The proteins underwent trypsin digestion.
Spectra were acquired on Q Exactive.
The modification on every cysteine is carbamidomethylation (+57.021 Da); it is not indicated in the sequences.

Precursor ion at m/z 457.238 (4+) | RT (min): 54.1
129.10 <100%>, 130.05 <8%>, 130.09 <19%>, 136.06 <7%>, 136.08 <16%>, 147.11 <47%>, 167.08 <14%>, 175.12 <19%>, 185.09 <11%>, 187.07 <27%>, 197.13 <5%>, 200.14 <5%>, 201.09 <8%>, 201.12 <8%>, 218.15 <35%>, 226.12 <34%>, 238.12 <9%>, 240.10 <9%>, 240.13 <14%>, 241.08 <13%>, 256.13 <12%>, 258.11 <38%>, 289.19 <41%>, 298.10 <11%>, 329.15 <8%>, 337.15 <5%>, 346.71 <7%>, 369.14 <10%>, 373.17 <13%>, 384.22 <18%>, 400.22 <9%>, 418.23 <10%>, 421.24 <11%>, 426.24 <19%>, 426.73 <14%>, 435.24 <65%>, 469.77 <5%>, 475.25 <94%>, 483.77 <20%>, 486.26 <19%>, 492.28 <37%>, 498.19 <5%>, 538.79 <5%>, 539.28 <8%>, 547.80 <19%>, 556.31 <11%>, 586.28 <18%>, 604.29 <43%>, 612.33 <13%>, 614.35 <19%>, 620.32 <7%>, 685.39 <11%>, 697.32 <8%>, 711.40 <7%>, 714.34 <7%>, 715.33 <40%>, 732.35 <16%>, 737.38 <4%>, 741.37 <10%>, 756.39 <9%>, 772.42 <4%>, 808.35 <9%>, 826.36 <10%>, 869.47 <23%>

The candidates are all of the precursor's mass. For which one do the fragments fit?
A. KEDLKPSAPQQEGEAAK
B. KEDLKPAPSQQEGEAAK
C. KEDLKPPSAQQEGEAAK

The answer is A. Match counts for b and y ions: 15 for A, 13 for B and 13 for C.

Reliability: almost certain
Identified fragments: 147.11 -> y1+ | 218.15 -> y2+ | 289.19 -> y3+ | 418.23 -> y4+ | 475.25 -> y5+ | 604.29 -> y6+ | 732.35 -> y7+ | 373.17 -> b3+ | 486.26 -> b4+ | 614.35 -> b5+ | 711.40 -> b6+ | 869.47 -> b8+ | 435.24 -> b8++ | 483.77 -> b9++ | 547.80 -> b10++ | 129.10 -> y1-H2O+ | 130.09 -> y1-NH3+ | 200.14 -> y2-H2O+ | 201.12 -> y2-NH3+ | 400.22 -> y4-H2O+ | 586.28 -> y6-H2O+ | 714.34 -> y7-H2O+ | 715.33 -> y7-NH3+ | 240.13 -> b2-H2O+ | 426.24 -> b8-H2O++ | 426.73 -> b8-NH3++ | 538.79 -> b10-H2O++ | 539.28 -> b10-NH3++ | 167.08 -> PS-H2O internal | 185.09 -> PS internal | 187.07 -> EG internal | 201.09 -> EA internal | 226.12 -> PQ internal | 238.12 -> PSA-H2O internal | 240.10 -> QE-H2O internal | 256.13 -> PSA internal | 258.11 -> QE internal | 329.15 -> GEAA internal | 384.22 -> KPSA internal